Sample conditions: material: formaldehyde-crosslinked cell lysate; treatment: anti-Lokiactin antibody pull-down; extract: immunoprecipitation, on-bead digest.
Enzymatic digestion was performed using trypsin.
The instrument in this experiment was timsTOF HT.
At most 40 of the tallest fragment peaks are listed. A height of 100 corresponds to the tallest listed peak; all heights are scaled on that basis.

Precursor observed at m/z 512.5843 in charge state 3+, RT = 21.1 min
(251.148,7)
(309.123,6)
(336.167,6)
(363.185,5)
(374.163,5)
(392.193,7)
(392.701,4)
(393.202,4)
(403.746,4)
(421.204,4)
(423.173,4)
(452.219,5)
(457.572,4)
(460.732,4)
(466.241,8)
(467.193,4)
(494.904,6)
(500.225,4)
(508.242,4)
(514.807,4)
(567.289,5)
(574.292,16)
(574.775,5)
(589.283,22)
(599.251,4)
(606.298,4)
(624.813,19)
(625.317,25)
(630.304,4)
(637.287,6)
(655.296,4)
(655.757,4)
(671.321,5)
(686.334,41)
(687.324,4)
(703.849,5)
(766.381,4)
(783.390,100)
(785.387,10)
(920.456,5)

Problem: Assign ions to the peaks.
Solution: 363.185 -> y3 +SEK, 589.283 -> y5 +PE, 686.334 -> y6 +P, 783.390 -> y7 +P, 392.193 -> y7 2+, 920.456 -> y8 +H, 460.732 -> y8 2+, 574.292 -> y10 2+ +NL, 624.813 -> y11 2+ +T, 703.849 -> y13 2+ +GT, 452.219 -> y8-NH3 2+, 251.148 -> LH internal, 466.241 -> TNLH internal, 508.242 -> PPPES internal, 637.287 -> PPPESE internal, 625.317 -> y11 2+ 13C

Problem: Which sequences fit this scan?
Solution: EGTTNLHPPPESEK (confidence 0.99)

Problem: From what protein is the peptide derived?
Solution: Uncharacterized protein (NEF87_004051, A0ABY6HWK5), residues 155 to 168.